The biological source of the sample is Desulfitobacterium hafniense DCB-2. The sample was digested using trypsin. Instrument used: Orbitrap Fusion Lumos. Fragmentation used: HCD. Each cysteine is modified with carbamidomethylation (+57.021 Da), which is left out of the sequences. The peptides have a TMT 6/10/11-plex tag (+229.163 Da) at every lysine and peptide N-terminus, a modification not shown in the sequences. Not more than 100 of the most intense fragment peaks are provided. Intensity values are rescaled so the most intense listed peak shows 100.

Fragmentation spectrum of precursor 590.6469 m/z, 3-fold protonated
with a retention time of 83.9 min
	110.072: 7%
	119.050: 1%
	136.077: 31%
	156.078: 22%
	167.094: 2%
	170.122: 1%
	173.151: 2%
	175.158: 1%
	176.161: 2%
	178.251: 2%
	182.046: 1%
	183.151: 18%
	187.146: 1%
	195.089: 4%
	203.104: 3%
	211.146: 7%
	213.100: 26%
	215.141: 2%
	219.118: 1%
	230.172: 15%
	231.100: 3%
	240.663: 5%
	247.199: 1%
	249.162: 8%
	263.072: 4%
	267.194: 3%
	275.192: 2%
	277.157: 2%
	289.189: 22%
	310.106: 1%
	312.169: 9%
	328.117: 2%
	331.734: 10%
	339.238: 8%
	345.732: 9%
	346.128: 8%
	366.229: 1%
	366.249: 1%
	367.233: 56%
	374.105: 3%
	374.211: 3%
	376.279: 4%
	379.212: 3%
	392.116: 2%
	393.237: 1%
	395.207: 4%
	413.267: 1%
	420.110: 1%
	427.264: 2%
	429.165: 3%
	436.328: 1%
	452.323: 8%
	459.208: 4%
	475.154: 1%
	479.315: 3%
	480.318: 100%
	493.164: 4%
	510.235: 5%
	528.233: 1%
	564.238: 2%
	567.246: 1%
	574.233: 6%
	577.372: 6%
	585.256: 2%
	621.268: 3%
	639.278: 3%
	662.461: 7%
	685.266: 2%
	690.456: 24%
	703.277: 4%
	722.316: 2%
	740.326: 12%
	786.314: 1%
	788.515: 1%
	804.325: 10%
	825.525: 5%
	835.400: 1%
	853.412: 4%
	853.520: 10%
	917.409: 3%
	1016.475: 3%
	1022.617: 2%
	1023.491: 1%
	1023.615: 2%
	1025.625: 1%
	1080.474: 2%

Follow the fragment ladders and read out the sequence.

A precursor at m/z 590.6469 with charge 3+ means a neutral mass of 1768.919 Da.

Starting from water plus a proton (19.018), the y series reads from the C-terminus:
y1 156.078: +137.060 = H
y2 213.100: +57.022 = G
y3 312.169: +99.069 = V
y4 459.208: +147.039 = M(+15.99)
y5 574.233: +115.025 = D
y6 703.277: +129.044 = E
y7 804.325: +101.048 = T
y8 917.409: +113.084 = L/I
y9 1080.474: +163.065 = Y
Last y ion to MH+: 689.45 = residues not identified by this step

b ladder, read from the N-terminal end, beginning with a proton (1.007):
b1 367.233: +366.226 = H with the terminal +229.16
b2 480.318: +113.085 = L/I
b3 577.372: +97.054 = P
b4 690.456: +113.084 = L/I
b5 853.520: +163.064 = Y

matched_peptide = HIPIYITEDM[Oxidation]VGH; calculated_mass = 1768.902 Da. The mass differences alone cannot distinguish L from I.

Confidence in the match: 99%
Labelled peaks: y1 (156.078), y2 (213.100), y3 (312.169), y4 (459.208), y5 (574.233), y6 (703.277), y7 (804.325), y8 (917.409), y9 (1080.474), b1 (367.233), b2 (480.318), b2++ (240.663), b3 (577.372), b3++ (289.189), b4 (690.456), b4++ (345.732), b5 (853.520), b5++ (427.264), y2-H2O (195.089), y4-CH4SO (395.207), y5-CH4SO (510.235), y6-CH4SO (639.278), y6-H2O (685.266), y7-CH4SO (740.326), y7-H2O (786.314), y8-CH4SO (853.412), y9-CH4SO (1016.475), a1 (339.238), a2 (452.323), a4 (662.461), a5 (825.525), int. IP-CO (183.151), int. IT-CO (187.146), int. TE-CO (203.104), int. IP (211.146), int. IT (215.141), int. TE (231.100), int. IY-CO (249.162), int. DM[Oxidation] (263.072), int. IY (277.157), int. TED-H2O (328.117), int. TED (346.128), int. EDM[Oxidation]-H2O (374.105), int. PIY (374.211), int. EDM[Oxidation] (392.116), int. TEDM[Oxidation] (493.164), immonium H (110.072), immonium Y (136.077), whole tag (230.172)